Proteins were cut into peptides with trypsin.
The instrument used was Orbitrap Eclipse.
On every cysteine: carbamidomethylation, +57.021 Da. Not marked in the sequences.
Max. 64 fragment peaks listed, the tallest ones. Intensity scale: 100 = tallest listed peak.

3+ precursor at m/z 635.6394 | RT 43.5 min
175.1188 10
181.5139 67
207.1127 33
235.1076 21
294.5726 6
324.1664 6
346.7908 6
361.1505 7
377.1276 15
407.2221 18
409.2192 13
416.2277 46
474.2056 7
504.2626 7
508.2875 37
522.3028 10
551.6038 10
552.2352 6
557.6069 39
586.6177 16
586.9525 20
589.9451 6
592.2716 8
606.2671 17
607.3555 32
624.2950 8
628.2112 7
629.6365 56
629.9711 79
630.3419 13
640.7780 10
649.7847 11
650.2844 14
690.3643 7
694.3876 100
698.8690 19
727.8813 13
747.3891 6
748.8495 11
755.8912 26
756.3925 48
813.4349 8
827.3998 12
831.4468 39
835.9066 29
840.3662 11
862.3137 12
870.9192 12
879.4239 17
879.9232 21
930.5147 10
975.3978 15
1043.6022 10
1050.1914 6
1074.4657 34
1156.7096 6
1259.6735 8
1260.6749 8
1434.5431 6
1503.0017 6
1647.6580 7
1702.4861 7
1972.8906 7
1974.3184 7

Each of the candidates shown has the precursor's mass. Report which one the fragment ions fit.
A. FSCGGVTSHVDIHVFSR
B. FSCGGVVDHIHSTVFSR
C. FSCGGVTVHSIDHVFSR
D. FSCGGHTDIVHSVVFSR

It is D, FSCGGHTDIVHSVVFSR. Looking at matched b and y ions, we get 9 for A, 9 for B, 9 for C and 23 for D.

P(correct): 99%
Fragment annotation:
* 175.1188 = y1
* 409.2192 = y3
* 508.2875 = y4
* 607.3555 = y5
* 694.3876 = y6
* 831.4468 = y7
* 416.2277 = y7^2
* 930.5147 = y8
* 1043.6022 = y9
* 522.3028 = y9^2
* 1259.6735 = y11
* 630.3419 = y11^2
* 698.8690 = y12^2
* 755.8912 = y14^2
* 504.2626 = y14^3
* 835.9066 = y15^2
* 557.6069 = y15^3
* 879.4239 = y16^2
* 586.6177 = y16^3
* 235.1076 = b2
* 862.3137 = b8
* 975.3978 = b9
* 1074.4657 = b10
* 606.2671 = b11^2
* 649.7847 = b12^2
* 748.8495 = b14^2
* 813.4349 = y7-H2O
* 407.2221 = y7-H2O^2
* 827.3998 = y15-NH3^2
* 377.1276 = b3-H2O
* 640.7780 = b12-H2O^2
* 207.1127 = a2
* 629.6365 = p-H2O^3
* 629.9711 = p-NH3^3
* 324.1664 = internal-VHS
* 586.9525 = y16^3+i
* 650.2844 = b12^2+i
* 879.9232 = y16^2+i
* 1260.6749 = y11+i